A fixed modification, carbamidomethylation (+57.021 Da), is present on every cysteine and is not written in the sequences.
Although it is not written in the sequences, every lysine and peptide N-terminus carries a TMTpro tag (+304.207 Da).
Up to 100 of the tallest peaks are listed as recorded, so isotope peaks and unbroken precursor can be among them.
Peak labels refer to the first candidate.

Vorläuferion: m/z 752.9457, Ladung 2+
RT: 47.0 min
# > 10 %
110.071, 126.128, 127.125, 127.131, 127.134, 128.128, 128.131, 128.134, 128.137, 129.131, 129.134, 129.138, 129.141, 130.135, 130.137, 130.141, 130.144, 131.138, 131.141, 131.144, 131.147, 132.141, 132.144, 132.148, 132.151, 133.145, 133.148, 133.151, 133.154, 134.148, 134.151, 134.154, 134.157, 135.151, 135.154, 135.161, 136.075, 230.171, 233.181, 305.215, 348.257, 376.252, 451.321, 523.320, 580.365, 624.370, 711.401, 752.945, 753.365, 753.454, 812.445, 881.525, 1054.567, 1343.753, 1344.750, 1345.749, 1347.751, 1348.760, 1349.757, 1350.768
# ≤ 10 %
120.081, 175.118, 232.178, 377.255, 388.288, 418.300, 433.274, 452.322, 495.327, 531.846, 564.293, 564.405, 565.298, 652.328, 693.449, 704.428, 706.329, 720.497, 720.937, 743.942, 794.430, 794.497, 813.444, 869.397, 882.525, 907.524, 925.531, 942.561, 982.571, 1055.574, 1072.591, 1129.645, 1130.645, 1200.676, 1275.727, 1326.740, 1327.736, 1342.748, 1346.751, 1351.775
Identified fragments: 451.321 [y1], 580.365 [y2], 693.449 [y3], 794.497 [y4], 881.525 [y5], 982.571 [y6], 1129.645 [y7], 376.252 [b1], 523.320 [b2], 624.370 [b3], 711.401 [b4], 812.445 [b5], 925.531 [b6], 1054.567 [b7], 794.430 [b5-H2O], 907.524 [b6-H2O], 348.257 [a1], 495.327 [a2], 743.942 [precursor-H2O++], 752.945 [precursor++], 120.081 [imm F], 305.215 [cleaved tag], 126.128 [reporter ion], 127.125 [reporter ion], 127.131 [reporter ion], 127.134 [reporter ion], 128.128 [reporter ion], 128.131 [reporter ion], 128.134 [reporter ion], 128.137 [reporter ion], 129.131 [reporter ion], 129.134 [reporter ion], 129.138 [reporter ion], 129.141 [reporter ion], 130.135 [reporter ion], 130.137 [reporter ion], 130.141 [reporter ion], 130.144 [reporter ion], 131.138 [reporter ion], 131.141 [reporter ion], 131.144 [reporter ion], 131.147 [reporter ion], 132.141 [reporter ion], 132.144 [reporter ion], 132.148 [reporter ion], 132.151 [reporter ion], 133.145 [reporter ion], 133.148 [reporter ion], 133.151 [reporter ion], 133.154 [reporter ion], 134.148 [reporter ion], 134.151 [reporter ion], 134.154 [reporter ion], 134.157 [reporter ion], 135.151 [reporter ion], 135.154 [reporter ion], 135.161 [reporter ion], 377.255 [b1 M+1], 452.322 [y1 M+1], 813.444 [b5 M+1], 882.525 [y5 M+1], 1055.574 [b7 M+1], 1130.645 [y7 M+1]
Hits:
  AFTSTLEK | almost certain, 99%
Molecular formula: C56[13C]14H115N11[15N]4O20
Mass error: -1.7 ppm
Intensity explained: 87%
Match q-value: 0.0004
Organism: Homo sapiens
Neutral mass: 1503.877 Da
Residues whose order the peaks leave open: none

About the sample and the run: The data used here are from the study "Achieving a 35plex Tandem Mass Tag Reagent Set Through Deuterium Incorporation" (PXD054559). Material from Homo sapiens was analysed. Enzyme: trypsin. Precursor fragmentation: HCD.